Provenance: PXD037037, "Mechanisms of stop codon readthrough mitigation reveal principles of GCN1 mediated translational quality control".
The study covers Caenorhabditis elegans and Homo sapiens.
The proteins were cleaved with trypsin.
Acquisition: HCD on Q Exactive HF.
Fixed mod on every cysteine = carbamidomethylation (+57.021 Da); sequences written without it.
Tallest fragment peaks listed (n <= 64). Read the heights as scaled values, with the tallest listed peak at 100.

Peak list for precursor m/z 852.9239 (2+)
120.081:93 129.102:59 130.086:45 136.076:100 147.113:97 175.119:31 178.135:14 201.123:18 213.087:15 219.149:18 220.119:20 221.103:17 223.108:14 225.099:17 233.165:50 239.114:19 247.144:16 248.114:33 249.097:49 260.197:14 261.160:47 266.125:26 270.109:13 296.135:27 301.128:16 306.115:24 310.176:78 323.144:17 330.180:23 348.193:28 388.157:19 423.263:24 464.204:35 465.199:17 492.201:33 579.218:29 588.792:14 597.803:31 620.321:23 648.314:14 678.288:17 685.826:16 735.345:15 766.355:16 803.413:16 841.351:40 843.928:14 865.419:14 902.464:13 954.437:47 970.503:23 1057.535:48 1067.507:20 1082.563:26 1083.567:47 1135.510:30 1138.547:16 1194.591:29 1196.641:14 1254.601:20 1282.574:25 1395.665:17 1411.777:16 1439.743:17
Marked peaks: y1 147.113, y2 310.176, y3 423.263, y9 970.503, y10 1057.535, y11 1194.591, y11++ 597.803, b2 261.160, b3 348.193, b5 648.314, b6 735.345, b11 1135.510, b12 1282.574, b13 1395.665, y1-H2O 129.102, y1-NH3 130.086, y11-H2O++ 588.792, b3-H2O 330.180, a2 233.165, a5 620.321, parent-H2O++ 843.928, int. HS 225.099, int. YH 301.128, immonium F 120.081, immonium Y 136.076
Potential peptides:
1. LFSYHSGGQTGFLYK [0.99]
Chemical formula: C81H113N19O22; Monoisotopic mass: 1703.8308 Da; Precursor error: +1.5 ppm; Matched intensity: 53%; Protein match: Domain of unknown function DX domain-containing protein (CELE_T10E9.4, O01600); Residues: 103-117; Species: Caenorhabditis elegans; Measured neutral mass: 1703.833 Da; Residues whose order the peaks leave open: L1-F2, G7-G11